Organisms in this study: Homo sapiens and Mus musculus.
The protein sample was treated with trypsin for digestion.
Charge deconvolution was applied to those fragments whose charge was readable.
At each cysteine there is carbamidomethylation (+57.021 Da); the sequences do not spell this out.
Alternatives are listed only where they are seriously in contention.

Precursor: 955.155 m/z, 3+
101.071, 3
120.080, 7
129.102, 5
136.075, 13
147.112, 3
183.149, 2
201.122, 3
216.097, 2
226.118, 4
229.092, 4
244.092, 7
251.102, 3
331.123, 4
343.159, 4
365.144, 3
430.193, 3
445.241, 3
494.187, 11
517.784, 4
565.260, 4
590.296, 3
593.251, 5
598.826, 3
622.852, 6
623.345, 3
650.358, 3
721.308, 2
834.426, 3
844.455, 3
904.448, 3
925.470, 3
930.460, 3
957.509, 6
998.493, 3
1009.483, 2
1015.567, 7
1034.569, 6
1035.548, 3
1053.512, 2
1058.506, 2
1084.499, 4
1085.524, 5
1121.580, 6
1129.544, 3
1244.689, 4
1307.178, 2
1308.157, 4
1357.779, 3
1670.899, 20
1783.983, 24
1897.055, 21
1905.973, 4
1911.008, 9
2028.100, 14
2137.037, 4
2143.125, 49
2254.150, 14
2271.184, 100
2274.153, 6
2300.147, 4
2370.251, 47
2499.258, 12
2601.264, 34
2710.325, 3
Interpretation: YSNEVQDMILSNAVADRIPIAMSGIR
Confidence: probable
Other contenders: none
Mods: none
Calculated monoisotopic mass: 2862.4368 Da
Share of listed intensity explained: 67%
Cleavages seen: 11 of 25
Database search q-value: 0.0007
Protein: Stalled ribosome sensor GCN1 (Gcn1, E9PVA8)
Protein positions: 2505-2530
Species: Mus musculus
Neutral mass: 2862.443 Da
Order not fixed by the main ion series: Y1-S2, S11-V14, A15-I18, P19-R26
Peaks accounted for: 101.07 [Imm-Q], 136.08 [Imm-Y], 201.12 [internal-LS], 216.10 [internal-NE-CO], 244.09 [internal-NE], 251.10 [b2], 331.12 [internal-SNE], 343.16 [internal-NEV], 365.14 [b3], 430.19 [internal-SNEV], 494.19 [b4], 565.26 [a5], 593.25 [b5], 650.36 [y12++], 721.31 [b6], 844.46 [y8], 1307.18 [y24++], 1670.90 [y16], 1783.98 [y17], 1897.06 [y18], 2028.10 [y19], 2143.13 [y20], 2254.15 [y21-NH3], 2271.18 [y21], 2370.25 [y22], 2499.26 [y23]